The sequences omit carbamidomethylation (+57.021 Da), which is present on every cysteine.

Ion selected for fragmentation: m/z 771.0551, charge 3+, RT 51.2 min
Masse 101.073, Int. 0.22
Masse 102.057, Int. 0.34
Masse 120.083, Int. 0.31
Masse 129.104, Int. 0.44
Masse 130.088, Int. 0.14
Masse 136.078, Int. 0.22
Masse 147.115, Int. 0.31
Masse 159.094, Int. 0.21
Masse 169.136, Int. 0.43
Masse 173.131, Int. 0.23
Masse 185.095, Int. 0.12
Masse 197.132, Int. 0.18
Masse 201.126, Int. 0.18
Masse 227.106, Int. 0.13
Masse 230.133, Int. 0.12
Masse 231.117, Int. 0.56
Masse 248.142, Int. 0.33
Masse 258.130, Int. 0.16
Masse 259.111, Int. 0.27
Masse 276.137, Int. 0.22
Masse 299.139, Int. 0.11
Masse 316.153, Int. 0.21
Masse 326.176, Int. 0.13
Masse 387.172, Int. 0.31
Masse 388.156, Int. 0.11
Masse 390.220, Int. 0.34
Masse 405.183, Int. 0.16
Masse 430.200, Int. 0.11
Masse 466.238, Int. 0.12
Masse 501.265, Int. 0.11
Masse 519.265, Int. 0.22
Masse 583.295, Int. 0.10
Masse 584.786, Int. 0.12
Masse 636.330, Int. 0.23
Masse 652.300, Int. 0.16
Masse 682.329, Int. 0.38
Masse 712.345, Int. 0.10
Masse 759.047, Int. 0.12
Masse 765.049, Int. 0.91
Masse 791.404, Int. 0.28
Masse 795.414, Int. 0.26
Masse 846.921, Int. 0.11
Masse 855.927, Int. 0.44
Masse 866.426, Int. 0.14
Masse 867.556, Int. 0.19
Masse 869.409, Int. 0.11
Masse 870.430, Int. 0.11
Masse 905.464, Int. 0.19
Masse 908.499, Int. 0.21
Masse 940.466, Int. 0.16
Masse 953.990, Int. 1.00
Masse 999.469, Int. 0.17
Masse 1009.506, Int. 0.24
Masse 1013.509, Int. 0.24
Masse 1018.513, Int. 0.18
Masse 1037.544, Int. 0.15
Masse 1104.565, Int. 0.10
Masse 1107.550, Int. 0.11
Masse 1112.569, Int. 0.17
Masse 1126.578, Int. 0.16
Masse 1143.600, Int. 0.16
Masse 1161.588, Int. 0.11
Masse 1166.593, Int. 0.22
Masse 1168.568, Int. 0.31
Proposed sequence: QFEPVEGTEKEELLYEGWK [99%]
Precursor mass error: +16.4 ppm
Explained intensity: 69%
Protein's organism: Brochothrix thermosphacta
Precursor neutral mass: 2310.143 Da
Residues whose order the peaks leave open: Q1-F2, G7-K10, G17-W18
Peak assignments: 953.990 is y16^2, 765.049 is p-H2O^3, 129.104 is y1-H2O, 855.927 is y14^2, 169.136 is int(PV-CO), 682.329 is y5, 102.057 is imm(E), 390.220 is y3, 248.142 is a2, 387.172 is b3-H2O, 147.115 is y1, 120.083 is imm(F), 791.404 is y13^2, 259.111 is b2-NH3, 795.414 is y6, 1009.506 is y17-H2O^2, 636.330 is y16^3, 136.078 is imm(Y), 101.073 is a1, 276.137 is b2, 519.265 is y4, 1166.593 is y9, 159.094 is imm(W), 908.499 is y7, 905.464 is y15^2, 1018.513 is y17^2, 197.132 is int(PV), 405.183 is b3, 258.130 is b2-H2O, 1037.544 is y8, 130.088 is y1-NH3, 326.176 is int(EPV), 227.106 is int(EP), 846.921 is y14-H2O^2, 388.156 is b3-NH3, 712.345 is b6-H2O, 583.295 is b5-H2O

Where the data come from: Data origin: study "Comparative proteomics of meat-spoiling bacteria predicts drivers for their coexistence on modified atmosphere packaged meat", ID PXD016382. Protease: trypsin. Instrument and fragmentation method: Q Exactive HF-X, HCD.